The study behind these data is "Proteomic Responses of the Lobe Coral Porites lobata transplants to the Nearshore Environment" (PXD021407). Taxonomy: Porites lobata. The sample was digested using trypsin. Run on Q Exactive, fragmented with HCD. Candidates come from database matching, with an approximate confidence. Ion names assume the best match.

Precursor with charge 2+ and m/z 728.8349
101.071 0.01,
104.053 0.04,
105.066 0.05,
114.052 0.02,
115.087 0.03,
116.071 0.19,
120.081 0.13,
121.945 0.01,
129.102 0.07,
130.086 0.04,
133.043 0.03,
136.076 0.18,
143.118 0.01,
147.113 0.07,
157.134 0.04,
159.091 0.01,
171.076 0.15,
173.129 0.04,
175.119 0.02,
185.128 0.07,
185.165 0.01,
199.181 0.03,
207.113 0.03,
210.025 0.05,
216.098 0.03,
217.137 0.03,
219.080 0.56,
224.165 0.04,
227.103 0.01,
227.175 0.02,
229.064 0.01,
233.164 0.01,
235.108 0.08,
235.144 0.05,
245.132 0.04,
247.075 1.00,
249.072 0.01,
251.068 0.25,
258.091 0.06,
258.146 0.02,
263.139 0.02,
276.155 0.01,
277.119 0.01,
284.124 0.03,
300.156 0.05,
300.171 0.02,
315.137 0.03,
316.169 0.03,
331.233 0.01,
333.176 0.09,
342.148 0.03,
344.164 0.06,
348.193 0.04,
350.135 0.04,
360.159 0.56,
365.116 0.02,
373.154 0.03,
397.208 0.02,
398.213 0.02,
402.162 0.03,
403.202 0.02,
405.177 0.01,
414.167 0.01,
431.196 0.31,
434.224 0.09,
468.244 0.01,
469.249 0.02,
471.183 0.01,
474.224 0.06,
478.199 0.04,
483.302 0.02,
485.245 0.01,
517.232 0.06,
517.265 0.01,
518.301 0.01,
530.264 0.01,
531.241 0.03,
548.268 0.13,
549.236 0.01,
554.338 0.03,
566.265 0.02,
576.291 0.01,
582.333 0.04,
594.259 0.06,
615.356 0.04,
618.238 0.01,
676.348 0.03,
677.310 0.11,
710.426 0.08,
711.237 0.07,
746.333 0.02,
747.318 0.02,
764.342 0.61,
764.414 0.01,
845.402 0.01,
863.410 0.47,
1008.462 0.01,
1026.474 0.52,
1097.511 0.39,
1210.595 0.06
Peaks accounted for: [(147.113, "y1"), (276.155, "y2"), (333.176, "y3"), (434.224, "y4"), (548.268, "y5"), (677.310, "y6"), (764.342, "y7"), (863.410, "y8"), (1026.474, "y9"), (1097.511, "y10"), (1210.595, "y11"), (247.075, "b2"), (360.159, "b3"), (431.196, "b4"), (594.259, "b5"), (129.102, "y1-H2O"), (130.086, "y1-NH3"), (258.146, "y2-H2O"), (531.241, "y5-NH3"), (746.333, "y7-H2O"), (747.318, "y7-NH3"), (845.402, "y8-H2O"), (1008.462, "y9-H2O"), (229.064, "b2-H2O"), (342.148, "b3-H2O"), (219.080, "a2"), (403.202, "a4"), (566.265, "a5"), (157.134, "internal LA-CO"), (185.128, "internal LA"), (207.113, "internal AY-CO"), (216.098, "internal NT"), (217.137, "internal ML-CO"), (235.108, "internal AY"), (235.144, "internal YV-CO"), (245.132, "internal ML"), (263.139, "internal YV"), (316.169, "internal MLA"), (348.193, "internal LAY"), (402.162, "internal ENTG"), (104.053, "immonium M"), (136.076, "immonium Y")]
Proposed peptide: DMLAYVSENTGEK
How sure: 99%
Modified residues: none
Elemental formula: C61H97N15O24S
Mass error: +0.1 ppm
Share of listed intensity explained: 73%
Backbone bonds with an ion: 11 of 12
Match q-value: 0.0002
Taxon: Porites lobata
Order not fixed by the main ion series: D1-M2